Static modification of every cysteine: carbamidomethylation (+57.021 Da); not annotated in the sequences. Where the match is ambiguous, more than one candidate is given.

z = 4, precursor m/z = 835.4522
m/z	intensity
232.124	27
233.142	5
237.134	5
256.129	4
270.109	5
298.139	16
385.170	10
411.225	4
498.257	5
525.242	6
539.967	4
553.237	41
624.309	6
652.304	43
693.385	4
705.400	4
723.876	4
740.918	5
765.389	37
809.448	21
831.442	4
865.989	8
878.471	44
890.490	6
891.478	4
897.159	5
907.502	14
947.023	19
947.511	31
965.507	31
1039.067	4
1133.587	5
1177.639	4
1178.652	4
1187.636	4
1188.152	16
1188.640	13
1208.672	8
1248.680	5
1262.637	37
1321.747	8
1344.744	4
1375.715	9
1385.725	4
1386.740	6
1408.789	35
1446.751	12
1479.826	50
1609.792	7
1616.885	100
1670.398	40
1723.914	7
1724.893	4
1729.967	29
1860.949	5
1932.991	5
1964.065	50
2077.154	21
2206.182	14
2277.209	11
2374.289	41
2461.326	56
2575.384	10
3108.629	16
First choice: (+42.01)-ASSQHVLLSPAELAYLHASLSLTPPIRPDGR
Confidence: 0.99
Formula: C149H240N42O45; Theoretical neutral mass: 3337.7783 Da; Explained intensity: 75%; Bonds covered: 17 of 30; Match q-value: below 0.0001; Residues whose order the peaks leave open: A1-H5, S21-T23, P24-R31
Peak annotations: 237.134 -> internal HV; 256.129 -> internal SPA; 270.109 -> b3-H2O+; 298.139 -> internal PAE; 385.170 -> internal SPAE; 411.225 -> internal PAEL; 525.242 -> a5+; 553.237 -> b5+; 624.309 -> a6+; 652.304 -> b6+; 723.876 -> b14++; 765.389 -> b7+; 878.471 -> b8+; 890.490 -> y8-NH3+; 907.502 -> y8+; 947.023 -> y17++; 965.507 -> b9+; 1039.067 -> y19++; 1133.587 -> b11+; 1178.652 -> y22-H2O++; 1187.636 -> y22++; 1208.672 -> y11+; 1262.637 -> b12+; 1321.747 -> y12+; 1375.715 -> b13+; 1408.789 -> y13+; 1446.751 -> b14+; 1479.826 -> y14+; 1609.792 -> b15+; 1616.885 -> y15+; 1729.967 -> y16+; 1964.065 -> y18+; 2077.154 -> y19+; 2206.182 -> y20+; 2277.209 -> y21+; 2374.289 -> y22+; 2461.326 -> y23+

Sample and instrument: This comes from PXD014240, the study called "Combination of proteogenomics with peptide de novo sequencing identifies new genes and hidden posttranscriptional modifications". Species sampled: Sordaria macrospora. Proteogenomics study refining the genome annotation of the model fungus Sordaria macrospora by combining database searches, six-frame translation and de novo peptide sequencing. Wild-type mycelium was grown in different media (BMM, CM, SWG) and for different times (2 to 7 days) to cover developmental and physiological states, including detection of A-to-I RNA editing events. Sample details: strain: R19027 (wild type); genotype: wild type; genome: PRJNA391581; material: mycelium; time: 7 days; medium: BMM liquid medium; method: trypsin digestion, pH 8. Digested with trypsin.